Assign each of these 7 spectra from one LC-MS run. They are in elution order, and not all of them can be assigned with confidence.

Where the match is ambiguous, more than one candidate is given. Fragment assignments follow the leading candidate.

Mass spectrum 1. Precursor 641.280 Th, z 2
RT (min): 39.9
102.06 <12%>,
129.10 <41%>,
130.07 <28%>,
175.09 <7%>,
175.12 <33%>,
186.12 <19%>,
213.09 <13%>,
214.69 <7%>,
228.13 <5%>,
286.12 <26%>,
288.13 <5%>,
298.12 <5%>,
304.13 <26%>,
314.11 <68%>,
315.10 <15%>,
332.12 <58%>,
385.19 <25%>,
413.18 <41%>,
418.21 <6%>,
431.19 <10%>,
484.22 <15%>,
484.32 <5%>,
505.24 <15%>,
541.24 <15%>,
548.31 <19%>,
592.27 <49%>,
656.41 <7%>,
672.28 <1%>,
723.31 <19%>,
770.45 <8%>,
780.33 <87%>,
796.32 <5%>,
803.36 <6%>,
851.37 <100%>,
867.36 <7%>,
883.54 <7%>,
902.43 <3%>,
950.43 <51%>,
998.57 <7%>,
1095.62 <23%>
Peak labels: none
Best candidate: unknown

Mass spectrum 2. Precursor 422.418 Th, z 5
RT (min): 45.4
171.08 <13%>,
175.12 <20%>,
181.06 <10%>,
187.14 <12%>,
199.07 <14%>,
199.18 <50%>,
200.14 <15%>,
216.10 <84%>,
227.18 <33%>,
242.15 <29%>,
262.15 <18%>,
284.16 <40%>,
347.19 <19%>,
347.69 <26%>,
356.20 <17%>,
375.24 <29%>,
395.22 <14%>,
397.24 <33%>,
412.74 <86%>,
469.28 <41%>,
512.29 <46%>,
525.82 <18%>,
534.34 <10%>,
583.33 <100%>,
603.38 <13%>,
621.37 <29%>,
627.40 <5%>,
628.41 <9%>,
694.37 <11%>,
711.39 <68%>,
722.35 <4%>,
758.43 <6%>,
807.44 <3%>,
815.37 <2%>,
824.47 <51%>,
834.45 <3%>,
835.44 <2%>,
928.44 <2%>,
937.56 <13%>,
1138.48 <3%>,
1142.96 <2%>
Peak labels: 175.12 is y1 | 534.34 is y4 | 621.37 is y5 | 758.43 is y6
Best candidate: VGEHNGGRDLDSLHSFVLR, very low, 35% or something else, moderate, 65%
Likely co-fragmented peptide: TNLLLQAHLSR (3+), giving 216.10 is b2 | 262.15 is y2 | 375.24 is y3 | 512.29 is y4 | 583.33 is y5 | 711.39 is y6 | 824.47 is y7 | 937.56 is y8

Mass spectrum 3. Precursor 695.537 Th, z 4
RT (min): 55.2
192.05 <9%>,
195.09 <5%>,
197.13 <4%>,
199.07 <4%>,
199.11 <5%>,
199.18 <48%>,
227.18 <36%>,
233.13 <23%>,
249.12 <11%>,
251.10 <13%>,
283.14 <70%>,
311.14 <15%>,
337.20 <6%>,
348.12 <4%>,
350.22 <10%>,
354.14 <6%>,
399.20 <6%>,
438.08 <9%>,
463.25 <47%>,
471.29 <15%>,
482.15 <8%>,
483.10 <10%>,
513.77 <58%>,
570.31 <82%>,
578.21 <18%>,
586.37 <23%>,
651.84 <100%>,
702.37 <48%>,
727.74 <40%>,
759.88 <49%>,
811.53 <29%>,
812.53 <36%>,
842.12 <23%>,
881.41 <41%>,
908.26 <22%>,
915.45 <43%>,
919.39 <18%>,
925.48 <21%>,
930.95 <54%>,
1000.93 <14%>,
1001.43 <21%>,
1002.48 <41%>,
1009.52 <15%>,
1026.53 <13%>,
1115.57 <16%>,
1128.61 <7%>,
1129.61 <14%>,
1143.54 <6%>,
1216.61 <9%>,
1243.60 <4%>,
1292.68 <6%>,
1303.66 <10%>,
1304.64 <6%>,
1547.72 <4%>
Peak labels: none
Best candidate: unidentified
Seems to contain ions of: LLVDVDESTLSPEEQKER (3+), giving 227.18 is b2 | 915.45 is y7 | 1002.48 is y8 | 1115.57 is y9 | 1216.61 is y10 | 1303.66 is y11 | 1547.72 is y13

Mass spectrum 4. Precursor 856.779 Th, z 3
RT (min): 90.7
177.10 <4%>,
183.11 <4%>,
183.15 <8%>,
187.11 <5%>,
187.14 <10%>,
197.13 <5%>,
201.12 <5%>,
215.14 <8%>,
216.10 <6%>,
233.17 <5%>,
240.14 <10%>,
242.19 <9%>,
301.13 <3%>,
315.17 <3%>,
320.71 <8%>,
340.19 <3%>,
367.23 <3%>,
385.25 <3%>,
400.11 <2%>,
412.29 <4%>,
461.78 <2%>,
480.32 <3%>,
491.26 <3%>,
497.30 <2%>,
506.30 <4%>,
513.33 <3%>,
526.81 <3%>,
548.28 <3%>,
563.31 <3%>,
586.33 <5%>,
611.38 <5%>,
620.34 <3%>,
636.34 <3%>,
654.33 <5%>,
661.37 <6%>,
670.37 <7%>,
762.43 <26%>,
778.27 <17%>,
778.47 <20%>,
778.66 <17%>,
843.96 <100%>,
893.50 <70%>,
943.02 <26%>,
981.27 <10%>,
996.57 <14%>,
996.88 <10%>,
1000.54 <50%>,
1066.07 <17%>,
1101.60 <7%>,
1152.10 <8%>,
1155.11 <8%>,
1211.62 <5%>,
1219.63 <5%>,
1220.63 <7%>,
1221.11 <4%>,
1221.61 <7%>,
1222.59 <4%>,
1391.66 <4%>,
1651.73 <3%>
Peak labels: none
Best candidate: unknown

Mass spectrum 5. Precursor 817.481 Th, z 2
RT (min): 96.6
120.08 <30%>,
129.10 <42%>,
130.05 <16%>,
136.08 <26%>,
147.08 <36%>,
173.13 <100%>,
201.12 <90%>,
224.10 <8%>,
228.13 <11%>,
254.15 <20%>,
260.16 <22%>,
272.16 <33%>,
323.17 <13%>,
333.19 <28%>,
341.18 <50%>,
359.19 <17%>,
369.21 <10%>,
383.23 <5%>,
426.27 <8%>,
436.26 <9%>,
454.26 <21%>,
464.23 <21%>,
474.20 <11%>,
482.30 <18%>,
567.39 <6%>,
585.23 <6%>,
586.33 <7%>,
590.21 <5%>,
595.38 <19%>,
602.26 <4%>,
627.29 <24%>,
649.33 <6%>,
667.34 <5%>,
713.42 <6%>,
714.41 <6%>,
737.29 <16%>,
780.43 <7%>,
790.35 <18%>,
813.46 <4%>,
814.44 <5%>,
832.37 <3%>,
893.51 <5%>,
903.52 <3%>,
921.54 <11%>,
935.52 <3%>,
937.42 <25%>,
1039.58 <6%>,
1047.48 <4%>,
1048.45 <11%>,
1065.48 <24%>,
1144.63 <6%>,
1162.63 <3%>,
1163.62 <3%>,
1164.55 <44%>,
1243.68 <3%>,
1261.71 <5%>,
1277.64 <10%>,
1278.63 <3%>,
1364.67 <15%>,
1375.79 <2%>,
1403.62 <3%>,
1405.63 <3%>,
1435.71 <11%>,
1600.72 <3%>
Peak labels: none
Best candidate: unassigned
Seems to contain ions of: SLASIVQFYYMWK (2+), giving 201.12 is b2 | 272.16 is b3 | 333.19 is y2 | 359.19 is b4 | 464.23 is y3 | 627.29 is y4 | 937.42 is y6 | 1065.48 is y7 | 1164.55 is y8 | 1277.64 is y9 | 1364.67 is y10 | 1435.71 is y11

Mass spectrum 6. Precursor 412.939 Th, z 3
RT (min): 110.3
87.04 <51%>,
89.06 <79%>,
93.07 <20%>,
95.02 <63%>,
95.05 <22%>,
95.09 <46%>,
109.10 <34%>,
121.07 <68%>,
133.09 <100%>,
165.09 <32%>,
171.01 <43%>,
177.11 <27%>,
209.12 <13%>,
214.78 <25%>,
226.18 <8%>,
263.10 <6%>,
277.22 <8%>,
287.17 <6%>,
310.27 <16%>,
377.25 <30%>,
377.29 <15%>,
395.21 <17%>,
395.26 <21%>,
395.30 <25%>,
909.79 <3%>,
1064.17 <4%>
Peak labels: none
Best candidate: no peptide assigned

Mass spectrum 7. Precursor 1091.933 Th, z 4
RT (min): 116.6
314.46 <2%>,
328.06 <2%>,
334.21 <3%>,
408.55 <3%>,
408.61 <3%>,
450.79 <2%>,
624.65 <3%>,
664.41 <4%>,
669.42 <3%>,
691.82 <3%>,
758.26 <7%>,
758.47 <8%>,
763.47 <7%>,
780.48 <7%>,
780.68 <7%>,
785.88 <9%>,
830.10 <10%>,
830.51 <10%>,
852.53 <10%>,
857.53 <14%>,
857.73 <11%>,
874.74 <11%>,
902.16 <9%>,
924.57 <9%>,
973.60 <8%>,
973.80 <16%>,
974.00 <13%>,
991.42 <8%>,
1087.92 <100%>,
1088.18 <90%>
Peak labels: none
Best candidate: no peptide assigned

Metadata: The biological source of the sample is Mus musculus. Sample conditions: material: nuclear extract; extract: GFP-trap immunoprecipitate. Proteins were subjected to digestion with trypsin. Instrument: Q Exactive HF-X (fragmentation by HCD).